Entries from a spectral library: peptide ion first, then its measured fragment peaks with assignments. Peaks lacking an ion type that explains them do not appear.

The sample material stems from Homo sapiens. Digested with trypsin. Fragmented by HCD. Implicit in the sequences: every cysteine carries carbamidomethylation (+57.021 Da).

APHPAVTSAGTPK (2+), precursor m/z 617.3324
110.071 : 0.81 (Imm-H)
129.102 : 0.17 (y1-H2O)
130.086 : 0.04 (y1-NH3)
141.102 : 0.23 (a2)
147.113 : 0.05 (y1)
169.097 : 0.24 (b2)
226.155 : 0.19 (y2-H2O)
235.119 : 0.76 (int PH)
244.165 : 0.64 (y2)
268.164 : 0.10 (int PAV)
288.145 : 0.83 (b3-H2O)
306.155 : 0.64 (b3)
369.213 : 0.05 (int PAVT)
384.222 : 0.05 (y4-H2O)
455.753 : 0.13 (y10-H2O++)
464.757 : 0.29 (y10++)
473.272 : 0.02 (y5)
524.282 : 1.00 (y11-H2O++)
533.287 : 0.38 (y11++)
560.306 : 0.11 (y6)
608.325 : 0.04 (precursor-H2O++)
643.341 : 0.03 (y7-H2O)
661.357 : 0.16 (y7)
742.411 : 0.10 (y8-H2O)
760.421 : 0.30 (y8)
813.447 : 0.12 (y9-H2O)
831.451 : 0.33 (y9)
910.498 : 0.27 (y10-H2O)
928.509 : 0.98 (y10)
1065.563 : 0.04 (y11)
ID confidence: confident

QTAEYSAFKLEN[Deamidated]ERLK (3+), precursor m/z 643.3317
101.071 : 0.15 (a1)
102.055 : 0.25 (Imm-E)
120.081 : 0.48 (Imm-F)
129.102 : 1.00 (y1-H2O)
130.086 : 0.08 (y1-NH3)
136.076 : 0.38 (Imm-Y)
147.113 : 0.12 (y1)
212.103 : 0.11 (b2-H2O)
230.113 : 0.07 (b2)
283.142 : 0.08 (b3-H2O)
413.165 : 0.10 (b4-NH3)
515.795 : 0.08 (y8++)
545.341 : 0.27 (y4)
589.338 : 0.12 (y9++)
637.326 : 0.42 (precursor-H2O+++)
660.368 : 0.15 (y5)
668.366 : 0.28 (y11++)
733.310 : 0.09 (b7-H2O)
749.899 : 0.25 (y12++)
789.410 : 0.24 (y6)
805.417 : 0.08 (y13-H2O++)
814.423 : 0.12 (y13++)
849.936 : 0.18 (y14++)
880.379 : 0.10 (b8-H2O)
902.492 : 0.31 (y7)
1030.589 : 0.11 (y8)
ID confidence: confident